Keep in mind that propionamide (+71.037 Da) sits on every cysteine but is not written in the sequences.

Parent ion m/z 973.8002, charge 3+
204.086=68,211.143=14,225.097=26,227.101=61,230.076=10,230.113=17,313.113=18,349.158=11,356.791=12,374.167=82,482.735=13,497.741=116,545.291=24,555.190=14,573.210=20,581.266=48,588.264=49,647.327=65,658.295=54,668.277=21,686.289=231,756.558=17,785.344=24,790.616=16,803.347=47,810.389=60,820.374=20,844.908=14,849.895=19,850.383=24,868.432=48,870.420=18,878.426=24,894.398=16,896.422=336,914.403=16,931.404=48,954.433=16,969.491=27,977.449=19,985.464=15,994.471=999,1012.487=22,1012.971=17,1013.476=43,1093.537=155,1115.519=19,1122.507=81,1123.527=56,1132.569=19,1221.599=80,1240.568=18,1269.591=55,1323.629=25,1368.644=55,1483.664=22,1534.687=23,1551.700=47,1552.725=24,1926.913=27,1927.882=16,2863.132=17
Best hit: HSSSCLPLPEFVDNTQVPSYCLNAR - confident
Mass error: +3.3 ppm
Bond coverage: 14 of 24
Taxon: Homo sapiens
Precursor neutral mass: 2918.379 Da
Residues whose order the peaks leave open: H1-S2, S3-C5, P7-L8, N14-T15, P18-S19, C21-R25
Peaks accounted for:
204.086=68 ?,211.143=14 internal-LP,225.097=26 b2,227.101=61 internal-PE,230.076=10 internal-DN,230.113=17 internal-TQ,313.113=18 ?,349.158=11 ?,356.791=12 ?,374.167=82 internal-PEF,482.735=13 ?,497.741=116 y8(2+),545.291=24 ?,555.190=14 b5-H2O,573.210=20 b5,581.266=48 ?,588.264=49 internal-PEFVD,647.327=65 y5,658.295=54 a6,668.277=21 b6-H2O,686.289=231 b6,756.558=17 ?,785.344=24 ?,790.616=16 ?,803.347=47 ?,810.389=60 y6,820.374=20 ?,844.908=14 ?,849.895=19 b15(2+),850.383=24 ?,868.432=48 a8,870.420=18 ?,878.426=24 b8-H2O,894.398=16 ?,896.422=336 b8,914.403=16 ?,931.404=48 ?,954.433=16 b17-H2O(2+),969.491=27 ?,977.449=19 y8-NH3,985.464=15 ?,994.471=999 y8,1012.487=22 y17(2+),1012.971=17 ?,1013.476=43 ?,1093.537=155 y9,1115.519=19 ?,1122.507=81 b10,1123.527=56 ?,1132.569=19 ?,1221.599=80 y10,1240.568=18 ?,1269.591=55 b11,1323.629=25 ?,1368.644=55 b12,1483.664=22 b13,1534.687=23 y13-NH3,1551.700=47 y13,1552.725=24 ?,1926.913=27 y16,1927.882=16 ?,2863.132=17 ?

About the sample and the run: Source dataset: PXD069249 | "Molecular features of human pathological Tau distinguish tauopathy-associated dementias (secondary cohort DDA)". Organism of origin: Homo sapiens. Recorded for this sample: material: brain tissue, Brodmann area 39; extract: sarkosyl-insoluble fraction; clinical group: Pick's disease. Enzyme: trypsin. Mass spectrometer: Q Exactive HF. Fragmentation method: HCD.